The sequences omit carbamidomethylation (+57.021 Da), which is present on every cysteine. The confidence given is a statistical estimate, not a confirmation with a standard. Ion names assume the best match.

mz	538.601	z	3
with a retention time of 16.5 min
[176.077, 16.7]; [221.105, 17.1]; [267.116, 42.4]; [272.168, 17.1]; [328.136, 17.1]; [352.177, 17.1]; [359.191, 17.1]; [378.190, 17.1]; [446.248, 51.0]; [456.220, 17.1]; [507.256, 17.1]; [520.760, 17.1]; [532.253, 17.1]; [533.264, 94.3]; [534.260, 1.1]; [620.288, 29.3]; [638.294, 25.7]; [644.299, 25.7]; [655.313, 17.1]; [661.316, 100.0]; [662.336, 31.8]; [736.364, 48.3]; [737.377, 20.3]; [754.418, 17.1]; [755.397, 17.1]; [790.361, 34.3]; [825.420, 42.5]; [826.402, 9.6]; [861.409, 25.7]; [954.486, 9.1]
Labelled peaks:
y2+ 272.168
y3+ 359.191
y4+ 446.248
y5+ 533.264
y6+ 661.316
b2+ 267.116
b6+ 655.313
b8+ 825.420
y6-NH3+ 644.299
b7-H2O+ 736.364
b10-H2O++ 532.253
y5+ iso1 534.260
b7-H2O+ iso1 737.377
First choice: EHITSSVAQQSSSPR, firm, 99%
Calculated monoisotopic mass: 1612.7805 Da
Explained intensity: 60%
Bonds covered: 8 of 14
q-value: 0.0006
Order not shown by the fragments: E1-H2, I3-S6, V7-A8, P14-R15

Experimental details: The protease used was trypsin.